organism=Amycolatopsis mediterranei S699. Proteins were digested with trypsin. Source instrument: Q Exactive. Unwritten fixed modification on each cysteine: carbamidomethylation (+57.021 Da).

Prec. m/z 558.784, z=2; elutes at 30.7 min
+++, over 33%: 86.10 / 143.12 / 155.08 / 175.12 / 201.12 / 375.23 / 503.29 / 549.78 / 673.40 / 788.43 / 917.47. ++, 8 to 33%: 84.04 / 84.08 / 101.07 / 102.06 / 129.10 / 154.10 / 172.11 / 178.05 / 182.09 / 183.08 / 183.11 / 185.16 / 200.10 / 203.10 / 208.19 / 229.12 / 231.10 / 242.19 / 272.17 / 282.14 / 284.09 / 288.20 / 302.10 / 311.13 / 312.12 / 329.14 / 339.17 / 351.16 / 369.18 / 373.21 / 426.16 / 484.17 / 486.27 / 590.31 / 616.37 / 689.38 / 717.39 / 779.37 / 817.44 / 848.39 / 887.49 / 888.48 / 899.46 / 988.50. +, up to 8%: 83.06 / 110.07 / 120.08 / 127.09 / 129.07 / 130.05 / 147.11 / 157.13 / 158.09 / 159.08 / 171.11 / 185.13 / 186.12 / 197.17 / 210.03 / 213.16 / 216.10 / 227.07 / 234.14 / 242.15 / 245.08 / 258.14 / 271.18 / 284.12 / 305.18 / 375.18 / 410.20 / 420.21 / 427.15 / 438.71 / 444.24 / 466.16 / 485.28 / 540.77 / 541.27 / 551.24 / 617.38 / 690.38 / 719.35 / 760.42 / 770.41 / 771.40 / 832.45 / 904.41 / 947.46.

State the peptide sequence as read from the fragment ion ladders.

Precursor (2+) at m/z 558.784: neutral mass 1115.553 Da.

y ions read from the C-terminal end; the starting point is water plus a proton (19.018):
y1 175.12: +156.10 = R
y2 288.20: +113.08 = L/I
y3 375.23: +87.03 = S
y4 503.29: +128.06 = Q
y5 616.37: +113.08 = L/I
y6 673.40: +57.03 = G
y7 788.43: +115.03 = D
y8 917.47: +129.04 = E
y9 988.50: +71.03 = A
Spacing between the final y ion and MH+: 128.06 = Q

b ions in order from the N-terminus, measured from a proton (1.007):
b2 200.10: +199.09 = perhaps A + Q (order unknown)
b3 329.14: +129.04 = E

The sequence assigned to this spectrum is QAEDGIQSLR, and its computed mass is 1115.557 Da. The mass differences alone cannot distinguish L from I.

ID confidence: 99%
Assigned peaks: 175.12 [y1] | 288.20 [y2] | 375.23 [y3] | 503.29 [y4] | 616.37 [y5] | 673.40 [y6] | 788.43 [y7] | 917.47 [y8] | 988.50 [y9] | 200.10 [b2] | 329.14 [b3] | 158.09 [y1-17] | 271.18 [y2-17] | 485.28 [y4-18] | 486.27 [y4-17] | 770.41 [y7-18] | 771.40 [y7-17] | 899.46 [y8-18] | 182.09 [b2-18] | 183.08 [b2-17] | 311.13 [b3-18] | 312.12 [b3-17] | 426.16 [b4-18] | 427.15 [b4-17] | 484.17 [b5-17] | 101.07 [a1] | 172.11 [a2] | 549.78 [prec-18(2+)] | 143.12 [GI-28 internal] | 171.11 [GI internal] | 183.11 [SL-18 internal] | 201.12 [SL internal] | 216.10 [QS internal] | 227.07 [ED-18 internal] | 242.15 [IQ internal] | 245.08 [ED internal] | 284.09 [EDG-18 internal] | 302.10 [EDG internal] | 84.04 [immonium E-18] | 86.10 [immonium L/I] | 102.06 [immonium E]
Apparently also in the isolation window: EVAGAVGLDASK, 2+, precursor 558.80. Ions: 147.11 [y1] | 229.12 [b2] | 234.14 [y2] | 305.18 [y3] | 420.21 [y4] | 590.31 [y6] | 689.38 [y7] | 760.42 [y8] | 817.44 [y9] | 888.48 [y10]